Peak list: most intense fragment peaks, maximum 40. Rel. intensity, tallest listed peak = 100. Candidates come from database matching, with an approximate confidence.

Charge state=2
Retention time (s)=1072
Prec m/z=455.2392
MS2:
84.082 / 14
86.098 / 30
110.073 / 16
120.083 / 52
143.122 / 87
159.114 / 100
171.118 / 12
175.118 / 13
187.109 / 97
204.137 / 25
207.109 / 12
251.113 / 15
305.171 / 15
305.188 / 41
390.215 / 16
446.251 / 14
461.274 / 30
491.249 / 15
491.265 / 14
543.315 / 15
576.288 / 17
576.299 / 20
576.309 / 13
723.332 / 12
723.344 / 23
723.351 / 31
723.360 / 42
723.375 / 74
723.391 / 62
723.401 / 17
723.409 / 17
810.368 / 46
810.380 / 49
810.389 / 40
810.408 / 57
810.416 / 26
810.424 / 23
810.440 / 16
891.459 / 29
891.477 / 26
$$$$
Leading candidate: VSFDGVTGK 99%
Modified residues: none
Calculated mass: 908.4603 Da
Precursor mass error: +3.8 ppm
Share of listed intensity explained: 37%
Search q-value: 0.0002
Measured neutral mass: 908.464 Da
Peak annotations: 84.082 = imm(K-NH3) | 120.083 = imm(F) | 159.114 = a2 | 187.109 = b2 | 204.137 = y2 | 305.188 = y3 | 461.274 = y5 | 576.299 = y6 | 723.360 = y7 | 810.408 = y8

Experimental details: The biological source of the sample is Streptomyces globisporus. Streptomyces isolates from the rhizosphere of wild medicinal plants are screened for novel bioactive compounds, with shotgun proteomics used to support discovery and characterization. Isolates were grown in ISP-4 broth for three days and their intracellular proteins were profiled. Experimental condition: material: mycelium; setting: rhizosphere isolate of wild medicinal plants; medium: ISP-4 broth; time: 3 days growth; extract: intracellular proteins, tryptic digest. Proteins were cut into peptides with trypsin. Instrument for these spectra: TripleTOF 5600.